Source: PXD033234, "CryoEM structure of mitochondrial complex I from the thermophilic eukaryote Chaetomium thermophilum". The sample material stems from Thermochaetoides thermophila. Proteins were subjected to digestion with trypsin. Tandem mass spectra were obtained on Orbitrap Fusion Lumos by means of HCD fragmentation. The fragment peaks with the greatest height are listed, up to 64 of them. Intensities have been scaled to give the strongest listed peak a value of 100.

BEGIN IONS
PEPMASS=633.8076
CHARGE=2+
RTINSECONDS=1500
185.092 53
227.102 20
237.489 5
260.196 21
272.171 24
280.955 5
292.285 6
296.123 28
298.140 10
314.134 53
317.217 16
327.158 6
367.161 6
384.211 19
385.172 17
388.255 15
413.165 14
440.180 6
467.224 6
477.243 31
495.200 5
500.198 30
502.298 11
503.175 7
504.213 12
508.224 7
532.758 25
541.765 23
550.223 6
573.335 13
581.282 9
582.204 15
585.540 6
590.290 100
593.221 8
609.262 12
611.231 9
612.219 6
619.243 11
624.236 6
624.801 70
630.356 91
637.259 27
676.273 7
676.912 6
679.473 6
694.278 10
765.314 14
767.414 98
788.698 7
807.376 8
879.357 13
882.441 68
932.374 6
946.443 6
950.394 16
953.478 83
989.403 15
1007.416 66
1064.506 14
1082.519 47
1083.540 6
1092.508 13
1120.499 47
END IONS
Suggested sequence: SPEADHGANAGLK - 99%
Formula: C52H83N17O20
Calculated monoisotopic mass: 1265.6000 Da
Intensity explained: 88%
Bonds covered: 12 of 12
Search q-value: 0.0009
Source protein: Peroxidase (CTHT_0054130, G0SBM7)
Measured neutral mass: 1265.601 Da
Order not fixed by the main ion series: none
Assigned peaks: 185.09 [b2], 227.10 [internal PE], 260.20 [y2], 296.12 [b3-18], 298.14 [internal PEA], 314.13 [b3], 317.22 [y3], 367.16 [b4-18], 384.21 [y8^2], 385.17 [b4], 388.26 [y4], 413.17 [internal PEAD], 440.18 [b9^2], 477.24 [y10^2], 500.20 [b5], 502.30 [y5], 504.21 [b11^2], 532.76 [y11-18^2], 541.77 [y11^2], 550.22 [internal PEADH], 573.34 [y6], 581.28 [y12-18^2], 590.29 [y12^2], 609.26 [a6], 619.24 [b6-18], 624.80 [precursor-18^2], 630.36 [y7], 637.26 [b6], 676.27 [b7-18], 694.28 [b7], 765.31 [b8], 767.41 [y8], 879.36 [b9], 882.44 [y9], 950.39 [b10], 953.48 [y10], 989.40 [b11-18], 1007.42 [b11], 1064.51 [y11-18], 1082.52 [y11], 1092.51 [a12], 1120.50 [b12]